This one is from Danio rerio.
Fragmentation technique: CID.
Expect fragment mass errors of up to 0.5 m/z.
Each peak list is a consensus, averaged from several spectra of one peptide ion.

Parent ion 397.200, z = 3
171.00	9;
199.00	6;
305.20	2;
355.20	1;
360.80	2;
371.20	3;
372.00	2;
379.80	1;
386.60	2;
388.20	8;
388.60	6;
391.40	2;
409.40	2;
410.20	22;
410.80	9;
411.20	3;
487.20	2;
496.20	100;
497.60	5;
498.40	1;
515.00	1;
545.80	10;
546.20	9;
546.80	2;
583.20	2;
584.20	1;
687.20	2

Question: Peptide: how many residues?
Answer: A total of 11 residues.

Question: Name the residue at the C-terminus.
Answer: Lysine (K)

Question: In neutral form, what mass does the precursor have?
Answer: 1188.578 Da, which is the difference m/z − 1.00728 multiplied by 3.

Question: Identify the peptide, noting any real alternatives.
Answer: VVGDVHYDSAK (confident, 99%)

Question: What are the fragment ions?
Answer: [(171.00, "a2"), (199.00, "b2"), (305.20, "y3"), (360.80, "y6 2+"), (371.20, "b4"), (410.20, "y7 2+"), (496.20, "y9 2+"), (545.80, "y10 2+"), (583.20, "y5")]

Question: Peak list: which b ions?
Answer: b2 and b4.

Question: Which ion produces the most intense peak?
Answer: For m/z 496.20, the assignment is y9 2+: the last 9 residues (GDVHYDSAK), charge 2+.

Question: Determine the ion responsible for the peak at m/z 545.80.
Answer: It is y10 2+ at m/z 545.80: the last 10 residues (VGDVHYDSAK), charge 2+.

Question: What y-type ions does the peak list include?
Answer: y3, y5, y6, y7, y9 and y10.